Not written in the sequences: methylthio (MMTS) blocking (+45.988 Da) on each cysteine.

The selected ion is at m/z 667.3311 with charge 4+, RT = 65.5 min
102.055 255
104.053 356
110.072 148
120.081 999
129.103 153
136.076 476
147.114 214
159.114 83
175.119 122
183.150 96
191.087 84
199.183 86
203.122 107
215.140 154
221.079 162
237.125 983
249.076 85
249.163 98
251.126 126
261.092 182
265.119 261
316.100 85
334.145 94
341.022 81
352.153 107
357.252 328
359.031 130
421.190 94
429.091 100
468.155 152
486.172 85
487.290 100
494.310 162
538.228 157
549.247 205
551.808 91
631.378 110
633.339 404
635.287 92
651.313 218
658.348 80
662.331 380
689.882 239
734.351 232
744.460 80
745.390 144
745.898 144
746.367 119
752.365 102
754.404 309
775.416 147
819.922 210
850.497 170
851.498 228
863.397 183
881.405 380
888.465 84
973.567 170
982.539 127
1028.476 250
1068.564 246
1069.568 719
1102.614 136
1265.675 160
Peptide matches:
1. VEHGDLTEFMEIYETQLHHPIK, probability 99%
Elemental formula: C120H180N30O37S
Calculated mass: 2665.2846 Da
Precursor error: +4.0 ppm
Explained intensity: 55%
Backbone bonds with an ion: 15 of 21
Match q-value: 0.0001
Source protein: Nuclear control of ATPase protein 2 (NCA2, Q12374)
Position in protein: 429-450
Protein's organism: Saccharomyces cerevisiae
Observed mass: 2665.295 Da
Stretches of unproven order: V1-D5, T15-Q16, P20-I21
Fragment ions: imm E (102.055), imm M (104.053), imm H (110.072), imm F (120.081), y1-H2O (129.103), imm Y (136.076), y1 (147.114), int. LT (215.140), int. ME (261.092), y3 (357.252), y8++ (487.290), y4 (494.310), b5 (538.228), y9++ (551.808), y5 (631.378), y10++ (633.339), b6 (651.313), y11++ (689.882), b7-H2O (734.351), y6 (744.460), y12-H2O++ (745.390), y12-NH3++ (745.898), b7 (752.365), y12++ (754.404), y13++ (819.922), b8-H2O (863.397), b8 (881.405), y8 (973.567), b9 (1028.476), y9 (1102.614), y10 (1265.675)

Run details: The sample derives from Saccharomyces cerevisiae. Experimental condition: material: mitochondria; method: Orbitrap Exploris 480, DDA positive mode. The protein sample was treated with trypsin for digestion.